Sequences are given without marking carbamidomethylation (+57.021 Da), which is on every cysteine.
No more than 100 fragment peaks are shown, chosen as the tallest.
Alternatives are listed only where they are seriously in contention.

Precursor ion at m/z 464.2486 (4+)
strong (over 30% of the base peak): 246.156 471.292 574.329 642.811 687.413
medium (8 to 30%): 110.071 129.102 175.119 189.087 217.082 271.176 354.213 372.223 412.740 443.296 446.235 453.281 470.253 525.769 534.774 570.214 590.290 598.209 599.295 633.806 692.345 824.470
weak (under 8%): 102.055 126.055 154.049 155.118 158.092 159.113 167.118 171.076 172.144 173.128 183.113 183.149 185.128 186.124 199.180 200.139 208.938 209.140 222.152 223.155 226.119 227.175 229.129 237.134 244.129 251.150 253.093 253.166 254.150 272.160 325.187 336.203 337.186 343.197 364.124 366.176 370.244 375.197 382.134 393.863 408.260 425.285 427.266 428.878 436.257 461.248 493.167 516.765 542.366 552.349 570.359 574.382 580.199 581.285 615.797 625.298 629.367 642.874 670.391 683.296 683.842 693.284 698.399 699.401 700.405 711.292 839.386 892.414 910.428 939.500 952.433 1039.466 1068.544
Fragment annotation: 102.055 imm E | 110.071 imm H | 158.092 y(1)-NH3 | 172.144 a(2) | 175.119 y(1) | 183.113 b(2)-NH3 | 189.087 int(SE-CO) | 200.139 b(2) | 217.082 int(SE) | 223.155 int(HL-CO) | 226.119 int(AAT-H2O) | 229.129 y(2)-NH3 | 244.129 int(AAT) | 246.156 y(2) | 251.150 int(HL) | 253.093 int(DH) | 253.166 b(3)-H2O | 254.150 b(3)-NH3 | 271.176 b(3) | 272.160 int(ATV) | 343.197 int(AATV) | 354.213 b(4)-H2O | 364.124 int(EDH-H2O) | 366.176 int(DHL) | 372.223 b(4) | 375.197 y(3) | 382.134 int(EDH) | 412.740 y(7)^2 | 428.878 y(11)^3 | 443.296 a(5) | 446.235 y(4) | 453.281 b(5)-H2O | 461.248 y(8)-H2O^2 | 470.253 y(8)^2 | 471.292 b(5) | 525.769 y(9)-H2O^2 | 534.774 y(9)^2 | 542.366 a(6) | 552.349 b(6)-H2O | 570.359 b(6) | 574.329 y(5) | 590.290 y(10)-H2O^2 | 599.295 y(10)^2 | 633.806 y(11)-H2O^2 | 642.811 y(11)^2 | 670.391 y(6)-NH3 | 687.413 y(6) | 692.345 y(12)^2 | 824.470 y(7) | 939.500 y(8) | 1068.544 y(9)
Candidate: KAATVVSEEDHLKAEAR 99%
Modified residues: none
Formula: C78H132N24O28
Error: +0.5 ppm
Bond coverage: 15 of 16
From protein: Ryanodine receptor 2 (RYR2, Q92736)
Observed mass: 1852.965 Da
Order taken from the database: K1-A2

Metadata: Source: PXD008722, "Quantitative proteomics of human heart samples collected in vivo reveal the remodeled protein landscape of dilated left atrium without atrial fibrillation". Sample species: Homo sapiens. Conditions of this sample: material: right atrium biopsy; clinical group: mitral valve regurgitation; fraction: 1. Proteolysis: trypsin. Acquisition details: instrument Q Exactive, fragmentation HCD.